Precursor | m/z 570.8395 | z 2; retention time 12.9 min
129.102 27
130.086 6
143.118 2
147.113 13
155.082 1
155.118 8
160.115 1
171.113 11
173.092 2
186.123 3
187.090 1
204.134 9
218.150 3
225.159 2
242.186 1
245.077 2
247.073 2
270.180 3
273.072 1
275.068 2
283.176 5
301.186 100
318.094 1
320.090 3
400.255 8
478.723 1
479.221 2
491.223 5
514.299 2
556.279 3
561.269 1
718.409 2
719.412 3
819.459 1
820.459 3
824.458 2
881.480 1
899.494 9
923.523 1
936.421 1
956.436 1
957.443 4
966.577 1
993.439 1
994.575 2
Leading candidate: IKAERPEVAK 99%
Elemental formula: C50H89N15O15 | Intensity explained: 27% | Backbone bonds with an ion: 5 of 9 | Source protein: HMG box domain-containing protein (PCOR1329_LOCUS71191, A0ABN9WWG5) | Location: 823-832 | Measured neutral mass: 1139.664 Da | Order not fixed by the main ion series: A3-E7
Peaks accounted for: 147.113: y1 +K | 218.150: y2 +A | 899.494: y8 | 514.299: y9 2+ +K | 242.186: b2 +IK | 824.458: b7 | 923.523: b8 +V | 994.575: b9 +A | 129.102: y1-H2O | 130.086: y1-NH3 | 881.480: y8-H2O | 225.159: b2-NH3 | 966.577: a9

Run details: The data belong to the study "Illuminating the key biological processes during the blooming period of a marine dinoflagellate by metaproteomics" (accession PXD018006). The sample material stems from Prorocentrum donghaiense. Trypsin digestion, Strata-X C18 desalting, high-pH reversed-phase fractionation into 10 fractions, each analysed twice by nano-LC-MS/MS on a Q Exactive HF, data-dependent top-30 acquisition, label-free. The sample: material: cells (field phytoplankton); setting: coastal sea, dinoflagellate bloom area; extract: tryptic peptides, high-pH reversed-phase fraction. Enzymatic digestion was performed using trypsin. How were the spectra acquired? On Q Exactive HF, using HCD.